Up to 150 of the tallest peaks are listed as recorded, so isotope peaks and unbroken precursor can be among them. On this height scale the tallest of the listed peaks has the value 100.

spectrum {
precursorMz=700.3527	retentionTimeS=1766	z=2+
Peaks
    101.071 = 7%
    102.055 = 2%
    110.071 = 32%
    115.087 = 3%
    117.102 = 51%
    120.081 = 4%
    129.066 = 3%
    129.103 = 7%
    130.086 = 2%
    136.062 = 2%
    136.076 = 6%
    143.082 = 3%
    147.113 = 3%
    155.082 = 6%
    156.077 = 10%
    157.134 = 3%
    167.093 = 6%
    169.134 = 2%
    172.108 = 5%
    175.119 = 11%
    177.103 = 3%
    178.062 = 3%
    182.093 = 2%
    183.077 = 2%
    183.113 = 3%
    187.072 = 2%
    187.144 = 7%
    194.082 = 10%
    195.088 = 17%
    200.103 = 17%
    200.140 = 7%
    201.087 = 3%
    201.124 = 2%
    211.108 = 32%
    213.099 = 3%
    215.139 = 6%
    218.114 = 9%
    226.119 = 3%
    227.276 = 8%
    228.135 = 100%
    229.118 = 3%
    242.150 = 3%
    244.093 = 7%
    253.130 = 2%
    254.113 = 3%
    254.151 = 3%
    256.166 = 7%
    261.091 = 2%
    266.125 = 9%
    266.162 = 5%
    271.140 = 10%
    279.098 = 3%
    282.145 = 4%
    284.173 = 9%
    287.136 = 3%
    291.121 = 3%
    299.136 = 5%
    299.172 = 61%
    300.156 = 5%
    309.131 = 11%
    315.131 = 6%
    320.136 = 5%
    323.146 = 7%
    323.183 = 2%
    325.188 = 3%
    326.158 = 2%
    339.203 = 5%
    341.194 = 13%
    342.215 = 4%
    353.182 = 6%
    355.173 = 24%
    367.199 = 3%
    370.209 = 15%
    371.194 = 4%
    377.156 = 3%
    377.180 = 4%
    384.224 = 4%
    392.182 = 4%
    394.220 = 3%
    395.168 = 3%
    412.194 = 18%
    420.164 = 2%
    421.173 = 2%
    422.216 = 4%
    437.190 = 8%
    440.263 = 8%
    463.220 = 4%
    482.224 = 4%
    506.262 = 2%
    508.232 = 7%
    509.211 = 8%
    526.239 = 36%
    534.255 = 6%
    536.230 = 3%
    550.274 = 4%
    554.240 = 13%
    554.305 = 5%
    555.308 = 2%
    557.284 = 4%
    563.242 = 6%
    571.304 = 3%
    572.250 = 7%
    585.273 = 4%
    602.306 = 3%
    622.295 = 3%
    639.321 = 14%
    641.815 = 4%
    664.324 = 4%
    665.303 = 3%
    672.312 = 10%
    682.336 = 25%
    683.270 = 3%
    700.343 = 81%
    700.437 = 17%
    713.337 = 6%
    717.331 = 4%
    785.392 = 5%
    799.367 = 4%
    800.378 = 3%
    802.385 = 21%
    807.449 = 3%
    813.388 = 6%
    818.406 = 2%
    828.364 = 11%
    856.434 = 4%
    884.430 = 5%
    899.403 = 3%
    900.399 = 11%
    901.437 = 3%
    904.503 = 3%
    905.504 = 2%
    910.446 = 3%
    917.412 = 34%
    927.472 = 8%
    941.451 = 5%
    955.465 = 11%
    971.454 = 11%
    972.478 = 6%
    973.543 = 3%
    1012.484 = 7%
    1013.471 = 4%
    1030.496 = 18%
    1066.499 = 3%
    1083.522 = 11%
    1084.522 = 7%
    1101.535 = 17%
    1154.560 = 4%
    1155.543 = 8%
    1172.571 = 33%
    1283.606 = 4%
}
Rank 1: VQAAIDYINGHQA
Match probability: 0.99
Formula: C61H94N18O20
Share of listed intensity explained: 54%
Backbone bonds with an ion: 10 of 12
Precursor neutral mass: 1398.691 Da
Specificity: one end was not made by the enzyme
Assigned peaks: 218.114: y2, 355.173: y3, 412.194: y4, 526.239: y5, 639.321: y6, 802.385: y7, 917.412: y8, 1030.496: y9, 1101.535: y10, 1172.571: y11, 228.135: b2, 299.172: b3, 370.209: b4, 200.103: y2-H2O, 201.087: y2-NH3, 395.168: y4-NH3, 509.211: y5-NH3, 622.295: y6-NH3, 899.403: y8-H2O, 1012.484: y9-H2O, 1013.471: y9-NH3, 1083.522: y10-H2O, 1154.560: y11-H2O, 1155.543: y11-NH3, 1283.606: y12-NH3, 641.815: y12-H2O 2+, 211.108: b2-NH3, 282.145: b3-NH3, 353.182: b4-NH3, 200.140: a2, 342.215: a4, 115.087: internal AA-CO, 143.082: internal AA, 167.093: internal GH-CO, 195.088: internal GH, 201.124: internal ID-CO, 229.118: internal ID, 256.166: internal AAI, 266.125: internal HQ, 271.140: internal QAA, 279.098: internal DY, 300.156: internal AID, 309.131: internal NGH, 323.146: internal GHQ, 371.194: internal AAID, 384.224: internal QAAI, 392.182: internal IDY, 422.216: internal INGH, 437.190: internal NGHQ, 463.220: internal AIDY, 101.071: Imm-Q, 110.071: Imm-H, 136.076: Imm-Y, 1084.522: y10-H2O M+1

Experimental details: Digest: trypsin. Fragmentation: HCD.